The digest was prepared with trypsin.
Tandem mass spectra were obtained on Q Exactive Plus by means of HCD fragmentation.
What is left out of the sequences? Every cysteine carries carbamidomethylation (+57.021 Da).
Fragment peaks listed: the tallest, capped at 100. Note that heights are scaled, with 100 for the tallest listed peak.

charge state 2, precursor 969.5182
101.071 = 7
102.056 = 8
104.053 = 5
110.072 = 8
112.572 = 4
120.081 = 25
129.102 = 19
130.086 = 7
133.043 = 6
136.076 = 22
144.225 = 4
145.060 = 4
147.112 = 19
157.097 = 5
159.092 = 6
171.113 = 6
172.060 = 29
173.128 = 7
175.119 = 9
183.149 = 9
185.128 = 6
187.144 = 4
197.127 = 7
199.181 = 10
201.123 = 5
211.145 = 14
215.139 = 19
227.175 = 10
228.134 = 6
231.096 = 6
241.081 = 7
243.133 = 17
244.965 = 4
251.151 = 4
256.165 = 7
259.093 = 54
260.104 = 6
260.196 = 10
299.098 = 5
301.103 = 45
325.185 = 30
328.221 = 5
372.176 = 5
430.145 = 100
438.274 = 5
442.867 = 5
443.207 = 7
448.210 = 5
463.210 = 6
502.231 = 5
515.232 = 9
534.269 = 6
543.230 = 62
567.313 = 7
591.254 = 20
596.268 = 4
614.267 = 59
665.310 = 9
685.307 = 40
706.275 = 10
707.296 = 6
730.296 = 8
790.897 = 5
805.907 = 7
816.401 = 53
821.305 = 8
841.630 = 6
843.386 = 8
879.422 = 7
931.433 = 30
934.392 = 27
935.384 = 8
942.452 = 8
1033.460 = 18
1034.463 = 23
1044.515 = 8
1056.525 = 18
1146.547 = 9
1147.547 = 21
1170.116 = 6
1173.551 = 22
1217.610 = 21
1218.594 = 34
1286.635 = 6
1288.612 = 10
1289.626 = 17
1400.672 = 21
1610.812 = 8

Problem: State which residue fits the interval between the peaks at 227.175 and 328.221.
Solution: A gap of 101.046 fits threonine (T), residue mass 101.048.

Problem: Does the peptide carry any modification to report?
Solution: No, nothing to report.

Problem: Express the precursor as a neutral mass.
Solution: (m/z − 1.00728) × 2 = 1937.022 Da.

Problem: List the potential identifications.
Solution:
1. LLTPLNLEIDPNAQCVK 99%

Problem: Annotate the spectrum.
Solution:
816.401  y7
931.433  y8
1173.551  y10
1400.672  y12
147.112  y1
129.102  y1-H2O
199.181  a2
227.175  b2
102.056  Imm-E
1610.812  y14
1044.515  y9
805.907  y14(2+)
101.071  Imm-Q
130.086  y1-NH3
133.043  Imm-C(cam)
534.269  y4
1286.635  y11
328.221  b3